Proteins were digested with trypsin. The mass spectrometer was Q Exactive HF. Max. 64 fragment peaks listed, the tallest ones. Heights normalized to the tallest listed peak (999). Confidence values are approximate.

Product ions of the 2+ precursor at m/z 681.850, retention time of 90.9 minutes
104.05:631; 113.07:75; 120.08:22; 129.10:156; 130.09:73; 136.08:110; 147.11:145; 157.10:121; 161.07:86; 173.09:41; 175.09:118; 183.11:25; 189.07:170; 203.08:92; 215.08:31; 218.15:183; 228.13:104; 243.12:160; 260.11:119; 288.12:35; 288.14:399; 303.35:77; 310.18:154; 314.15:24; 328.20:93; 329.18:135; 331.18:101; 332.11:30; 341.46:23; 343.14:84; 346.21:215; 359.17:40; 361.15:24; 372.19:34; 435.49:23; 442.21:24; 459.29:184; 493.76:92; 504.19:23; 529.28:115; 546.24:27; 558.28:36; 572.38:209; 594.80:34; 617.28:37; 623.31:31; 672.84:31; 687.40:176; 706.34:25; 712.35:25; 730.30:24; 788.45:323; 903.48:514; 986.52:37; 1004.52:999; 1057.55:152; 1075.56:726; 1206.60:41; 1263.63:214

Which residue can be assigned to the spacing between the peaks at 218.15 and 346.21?
A gap of 128.06 fits glutamine (Q), residue mass 128.06.

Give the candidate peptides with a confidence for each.
VGMATDTDLLQAK, high

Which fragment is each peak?
y1 (147.11); y2 (218.15); y3 (346.21); y4 (459.29); y5 (572.38); y6 (687.40); y7 (788.45); y8 (903.48); y9 (1004.52); y10 (1075.56); y11 (1206.60); y12 (1263.63); b2 (157.10); b3 (288.14); b4 (359.17); y1-NH3 (130.09); y3-H2O (328.20); y3-NH3 (329.18); y9-H2O (986.52); y9-H2O 2+ (493.76); y10-H2O (1057.55); y10-H2O 2+ (529.28); y11-H2O 2+ (594.80); y12-H2O 2+ (623.31); b5-H2O (442.21); a2 (129.10); a4 (331.18); p-H2O 2+ (672.84); int GM-CO (161.07); int AT (173.09); int MA-CO (175.09); int GM (189.07); int MA (203.08); int GMA (260.11); int ATD (288.12); int DTD (332.11); int GMAT (361.15); immonium M (104.05)

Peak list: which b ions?
b2, b3 and b4.